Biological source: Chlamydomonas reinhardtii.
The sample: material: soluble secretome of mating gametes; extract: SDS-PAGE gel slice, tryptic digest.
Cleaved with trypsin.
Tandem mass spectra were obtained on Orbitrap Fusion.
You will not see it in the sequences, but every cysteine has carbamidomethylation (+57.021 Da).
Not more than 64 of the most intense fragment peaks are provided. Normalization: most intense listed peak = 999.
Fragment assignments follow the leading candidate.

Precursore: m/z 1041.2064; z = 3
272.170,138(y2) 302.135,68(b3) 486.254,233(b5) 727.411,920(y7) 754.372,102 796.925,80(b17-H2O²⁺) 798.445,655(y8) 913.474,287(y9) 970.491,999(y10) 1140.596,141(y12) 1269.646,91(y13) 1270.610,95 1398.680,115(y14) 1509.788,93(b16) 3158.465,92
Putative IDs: {"ATEALKPGAATQLDAATLEEVAGDAPSASLPR": "probable"}
Modified residues: none | Calculated mass: 3120.5939 Da | Matched intensity: 93% | Bond coverage: 11 of 31 | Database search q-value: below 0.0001 | Protein: Tyrosine--tRNA ligase (CHLRE_13g606050v5, A8JAY5) | Location: 387-418 | Precursor neutral mass: 3120.597 Da | Residues the ladder does not order: A1-E3, A4-L5, K6-A16, T17-L18, V21-A22, P26-L30, P31-R32